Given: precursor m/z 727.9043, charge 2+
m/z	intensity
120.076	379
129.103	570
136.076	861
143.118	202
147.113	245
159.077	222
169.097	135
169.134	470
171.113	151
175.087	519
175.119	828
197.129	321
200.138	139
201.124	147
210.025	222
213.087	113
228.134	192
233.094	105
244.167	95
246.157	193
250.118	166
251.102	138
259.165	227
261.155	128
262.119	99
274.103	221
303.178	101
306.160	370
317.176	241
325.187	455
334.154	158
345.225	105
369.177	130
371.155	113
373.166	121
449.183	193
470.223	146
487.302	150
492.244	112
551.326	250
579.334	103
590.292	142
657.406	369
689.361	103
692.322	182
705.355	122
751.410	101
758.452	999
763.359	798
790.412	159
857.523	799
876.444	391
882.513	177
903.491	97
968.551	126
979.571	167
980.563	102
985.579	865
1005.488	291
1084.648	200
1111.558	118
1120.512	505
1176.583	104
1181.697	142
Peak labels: 175.119 y1+ | 246.157 y2+ | 303.178 y3+ | 487.302 y5+ | 657.406 y7+ | 758.452 y8+ | 857.523 y9+ | 985.579 y10+ | 1084.648 y11+ | 1181.697 y12+ | 159.077 b2+ | 274.103 b3+ | 371.155 b4+ | 470.223 b5+ | 968.551 y10-NH3+ | 325.187 PVQ internal | 369.177 GDPV internal
Candidate: TGDPVQVTGLALGAR (0.99)
PTMs: none
Calculated monoisotopic mass: 1453.7889 Da
Bond coverage: 11 of 14
Protein: IPTL-CTERM protein sorting domain-containing protein (MELA_00855, A0A564ZIL9)
Protein positions: 58-72
Measured neutral mass: 1453.794 Da
Peptide ends: one end was not made by the enzyme

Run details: Material from Candidatus Methylomirabilis lanthanidiphila was analysed. Conditions of this sample: material: enriched S-layer patches from bioreactor enrichment culture; medium: nitrite mineral medium with methane; extract: S-layer enrichment (SDS boiling, ultracentrifugation). Digestion was done with trypsin. Measured on Q Exactive.